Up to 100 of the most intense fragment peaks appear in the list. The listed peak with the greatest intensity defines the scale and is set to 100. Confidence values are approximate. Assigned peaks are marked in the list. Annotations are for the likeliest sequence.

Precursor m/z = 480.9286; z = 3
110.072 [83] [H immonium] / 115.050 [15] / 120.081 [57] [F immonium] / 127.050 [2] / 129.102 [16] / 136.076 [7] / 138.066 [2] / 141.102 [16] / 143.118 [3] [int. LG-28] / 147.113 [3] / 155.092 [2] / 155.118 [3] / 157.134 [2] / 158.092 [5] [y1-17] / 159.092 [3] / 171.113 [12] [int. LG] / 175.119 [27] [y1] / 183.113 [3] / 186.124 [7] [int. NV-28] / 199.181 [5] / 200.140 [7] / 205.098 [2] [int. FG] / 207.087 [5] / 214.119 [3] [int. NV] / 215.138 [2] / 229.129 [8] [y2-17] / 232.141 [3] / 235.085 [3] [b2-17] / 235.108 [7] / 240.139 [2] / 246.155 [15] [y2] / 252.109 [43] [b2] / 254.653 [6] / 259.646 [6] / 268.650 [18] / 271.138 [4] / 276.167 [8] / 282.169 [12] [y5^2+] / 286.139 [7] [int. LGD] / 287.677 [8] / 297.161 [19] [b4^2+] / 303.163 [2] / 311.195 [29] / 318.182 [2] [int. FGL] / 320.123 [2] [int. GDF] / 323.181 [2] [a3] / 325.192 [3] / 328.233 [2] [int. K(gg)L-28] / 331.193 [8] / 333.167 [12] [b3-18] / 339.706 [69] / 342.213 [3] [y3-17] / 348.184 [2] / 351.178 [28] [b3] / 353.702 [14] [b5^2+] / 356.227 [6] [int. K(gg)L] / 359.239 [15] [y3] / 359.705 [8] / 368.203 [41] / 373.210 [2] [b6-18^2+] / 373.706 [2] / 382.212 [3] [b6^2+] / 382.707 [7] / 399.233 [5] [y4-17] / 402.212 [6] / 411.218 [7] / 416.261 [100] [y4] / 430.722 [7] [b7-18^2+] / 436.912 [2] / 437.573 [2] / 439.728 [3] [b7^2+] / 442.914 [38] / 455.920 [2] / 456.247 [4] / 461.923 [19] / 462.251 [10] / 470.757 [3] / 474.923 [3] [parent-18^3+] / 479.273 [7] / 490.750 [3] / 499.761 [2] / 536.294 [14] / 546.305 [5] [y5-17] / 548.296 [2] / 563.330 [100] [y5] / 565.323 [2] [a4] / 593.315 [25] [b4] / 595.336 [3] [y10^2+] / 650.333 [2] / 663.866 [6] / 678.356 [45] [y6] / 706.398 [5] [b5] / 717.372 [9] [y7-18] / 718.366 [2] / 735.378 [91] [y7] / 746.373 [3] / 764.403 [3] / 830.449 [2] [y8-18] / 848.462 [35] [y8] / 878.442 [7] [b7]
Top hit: HNVK(gg)LGDFGLAR
Match probability: 99%
Mods: a diglycine remnant of ubiquitin on K4; Elemental formula: C63H101N21O18; Calculated monoisotopic mass: 1439.7633 Da; Precursor mass error: +0.4 ppm; Intensity explained: 65%; Cleavages seen: 10 of 11; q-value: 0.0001; Protein's organism: Mus musculus; Measured neutral mass: 1439.764 Da; Stretches of unproven order: H1-N2

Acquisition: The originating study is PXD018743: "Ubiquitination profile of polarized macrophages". The sample material stems from Mus musculus. The sample: material: macrophages; treatment: vehicle (PBS); extract: K-ε-GG ubiquitin remnant peptide enrichment. Proteolysis: trypsin. The instrument was Q Exactive, and the fragmentation method was HCD.